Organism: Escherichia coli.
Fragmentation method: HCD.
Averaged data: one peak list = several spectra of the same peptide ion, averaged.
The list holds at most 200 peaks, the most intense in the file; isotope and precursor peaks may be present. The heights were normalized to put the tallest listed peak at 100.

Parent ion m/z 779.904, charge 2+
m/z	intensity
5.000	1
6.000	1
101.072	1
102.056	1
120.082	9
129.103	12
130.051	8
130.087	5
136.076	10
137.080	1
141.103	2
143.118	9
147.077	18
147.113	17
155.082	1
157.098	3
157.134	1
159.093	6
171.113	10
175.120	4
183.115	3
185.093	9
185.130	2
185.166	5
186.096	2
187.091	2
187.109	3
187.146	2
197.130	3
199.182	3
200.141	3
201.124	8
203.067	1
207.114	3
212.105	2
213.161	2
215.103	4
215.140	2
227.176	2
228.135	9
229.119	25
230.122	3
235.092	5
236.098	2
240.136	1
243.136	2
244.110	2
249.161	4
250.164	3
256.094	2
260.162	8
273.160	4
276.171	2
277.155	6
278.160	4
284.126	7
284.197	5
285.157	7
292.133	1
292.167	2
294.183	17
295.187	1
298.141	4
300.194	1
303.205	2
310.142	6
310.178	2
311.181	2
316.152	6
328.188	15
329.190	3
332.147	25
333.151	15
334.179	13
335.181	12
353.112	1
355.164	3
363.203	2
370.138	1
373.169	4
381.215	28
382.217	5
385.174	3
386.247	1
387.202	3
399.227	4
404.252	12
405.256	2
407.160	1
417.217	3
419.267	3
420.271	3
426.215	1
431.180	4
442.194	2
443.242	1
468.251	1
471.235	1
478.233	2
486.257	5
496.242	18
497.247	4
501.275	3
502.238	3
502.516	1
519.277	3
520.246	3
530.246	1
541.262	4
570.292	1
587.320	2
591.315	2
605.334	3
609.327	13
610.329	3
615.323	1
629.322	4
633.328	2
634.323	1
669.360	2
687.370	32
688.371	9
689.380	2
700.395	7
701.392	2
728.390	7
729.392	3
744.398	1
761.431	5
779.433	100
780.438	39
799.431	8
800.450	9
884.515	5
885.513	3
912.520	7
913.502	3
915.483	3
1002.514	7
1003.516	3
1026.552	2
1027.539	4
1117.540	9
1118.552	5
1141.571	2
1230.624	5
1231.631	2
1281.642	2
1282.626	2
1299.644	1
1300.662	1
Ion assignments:
mz,ion
147.077,y1
799.431,b7
130.051,y1-NH3
260.162,y2
912.520,b8
700.395,a6
728.390,b6
884.515,a8
629.322,b5
729.392,b6 isotope
885.513,a8 isotope
701.392,a6 isotope
1141.571,b10
1026.552,b9
1282.626,b12-NH3
243.136,y2-NH3
1281.642,b12-H2O
101.072,Imm-Q
1299.644,b12
1300.662,b12 isotope
Interpretation: RNMINVALNN[Deamidated]GTLQ 70%; else RNMINVALN[Deamidated]NGTLQ 20%
Protein match: Small ribosomal subunit protein uS5 (rpsE, P0A7W1); Position in protein: 69-82